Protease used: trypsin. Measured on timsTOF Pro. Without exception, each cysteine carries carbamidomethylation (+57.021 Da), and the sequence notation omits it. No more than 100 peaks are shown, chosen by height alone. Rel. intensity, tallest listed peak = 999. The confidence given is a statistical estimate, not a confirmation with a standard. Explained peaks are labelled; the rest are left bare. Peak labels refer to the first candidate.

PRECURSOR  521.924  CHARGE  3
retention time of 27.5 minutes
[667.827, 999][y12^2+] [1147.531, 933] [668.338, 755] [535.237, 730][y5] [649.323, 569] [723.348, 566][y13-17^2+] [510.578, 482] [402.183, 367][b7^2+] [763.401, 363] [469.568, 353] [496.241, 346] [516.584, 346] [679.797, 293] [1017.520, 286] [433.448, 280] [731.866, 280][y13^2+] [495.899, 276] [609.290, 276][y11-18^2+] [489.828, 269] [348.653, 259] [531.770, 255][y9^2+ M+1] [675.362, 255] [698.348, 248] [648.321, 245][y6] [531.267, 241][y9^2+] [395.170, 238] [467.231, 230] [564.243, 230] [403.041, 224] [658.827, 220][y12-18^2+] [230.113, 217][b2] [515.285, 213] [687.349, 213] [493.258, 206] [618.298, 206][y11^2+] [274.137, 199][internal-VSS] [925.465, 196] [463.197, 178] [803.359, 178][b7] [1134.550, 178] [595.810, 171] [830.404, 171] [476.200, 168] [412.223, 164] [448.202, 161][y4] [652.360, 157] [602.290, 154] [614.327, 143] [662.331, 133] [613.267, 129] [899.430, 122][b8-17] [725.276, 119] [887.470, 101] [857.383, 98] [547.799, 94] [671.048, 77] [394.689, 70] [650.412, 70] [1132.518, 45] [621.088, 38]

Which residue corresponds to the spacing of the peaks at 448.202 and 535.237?
The gap comes to 87.035. The residue that fits is serine (S), residue mass 87.032.

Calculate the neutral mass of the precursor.
By the relation M = (m/z − 1.00728) × 3, M is 1562.750 Da.

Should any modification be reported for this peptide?
Yes, the peptide has deamidation on N12.

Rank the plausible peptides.
TQVSSHYIISEN[Deamidated]GK
P(correct): 0.90
Could also be: n/a

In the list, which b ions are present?
b2 and b7.